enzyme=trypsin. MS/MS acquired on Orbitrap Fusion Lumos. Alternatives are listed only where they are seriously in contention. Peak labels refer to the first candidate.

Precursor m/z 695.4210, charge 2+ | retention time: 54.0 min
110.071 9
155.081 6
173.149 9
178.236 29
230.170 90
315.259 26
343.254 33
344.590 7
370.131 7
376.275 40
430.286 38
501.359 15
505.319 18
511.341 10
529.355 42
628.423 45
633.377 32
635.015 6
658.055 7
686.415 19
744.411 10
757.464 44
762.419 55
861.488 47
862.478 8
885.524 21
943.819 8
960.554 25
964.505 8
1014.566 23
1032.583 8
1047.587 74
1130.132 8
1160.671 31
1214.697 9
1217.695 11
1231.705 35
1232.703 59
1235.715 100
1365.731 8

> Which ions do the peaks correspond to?
mz,ion
376.275,y1 +K[TMT6plex]
505.319,y2 +E
633.377,y3 +Q
762.419,y4 +E
861.488,y5 +V
960.554,y6 +V
1047.587,y7 +S
343.254,b1 +[TMT6plex]-L
430.286,b2 +S
529.355,b3 +V
628.423,b4 +V
757.464,b5 +E
885.524,b6 +Q
1014.566,b7 +E
744.411,y4-H2O
511.341,b3-H2O
315.259,a1
501.359,a3
686.415,prec-H2O^2+
230.170,tag ion

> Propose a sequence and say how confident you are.
[TMT6plex]-LSVVEQEK[TMT6plex]
Match confidence: near certain
Other possibilities: none

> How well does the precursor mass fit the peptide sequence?
m/z (calc) = 695.4213; error = -0.5 ppm.

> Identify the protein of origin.
phosphopyruvate hydratase (ENO2, A0ABI7YLD6), residues 115 to 122 (not unique: other genes encoding it, 1).

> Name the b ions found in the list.
b1, b2, b3, b4, b5, b6 and b7.

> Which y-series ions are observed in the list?
y1, y2, y3, y4, y5, y6 and y7.